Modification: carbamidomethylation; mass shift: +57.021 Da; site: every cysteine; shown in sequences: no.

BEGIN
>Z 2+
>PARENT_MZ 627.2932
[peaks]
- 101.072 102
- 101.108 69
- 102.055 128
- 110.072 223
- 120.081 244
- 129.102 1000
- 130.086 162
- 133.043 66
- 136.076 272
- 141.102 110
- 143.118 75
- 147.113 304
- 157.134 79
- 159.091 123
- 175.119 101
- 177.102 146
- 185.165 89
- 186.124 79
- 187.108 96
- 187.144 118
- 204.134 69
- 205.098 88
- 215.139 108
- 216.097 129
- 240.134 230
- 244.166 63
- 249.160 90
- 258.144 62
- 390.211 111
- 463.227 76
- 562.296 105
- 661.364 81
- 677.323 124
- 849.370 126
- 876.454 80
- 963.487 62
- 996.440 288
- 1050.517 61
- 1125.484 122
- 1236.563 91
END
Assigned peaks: 147.113 = y1, 390.211 = y3, 677.323 = y6, 849.370 = y8, 996.440 = y9, 1125.484 = y10, 258.144 = b2, 129.102 = y1-H2O, 130.086 = y1-NH3, 240.134 = b2-H2O, 101.108 = a1, 102.055 = imm E, 120.081 = imm F, 159.091 = imm W
Sequence: KEFGDTGEGWK - 0.95
Modifications: none
Formula: C56H80N14O19
Calculated monoisotopic mass: 1252.5724 Da
Precursor error: -0.5 ppm
Backbone bonds with an ion: 6 of 10
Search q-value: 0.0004
Neutral mass: 1252.572 Da

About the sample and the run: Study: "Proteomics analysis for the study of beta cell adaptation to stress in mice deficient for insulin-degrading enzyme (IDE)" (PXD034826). Origin (species): Mus musculus. The sample: strain: NOD; material: pancreatic islets. Digestion: trypsin. Spectrometer: timsTOF. Fragments with a clear isotope pattern were recalculated as singly charged ions.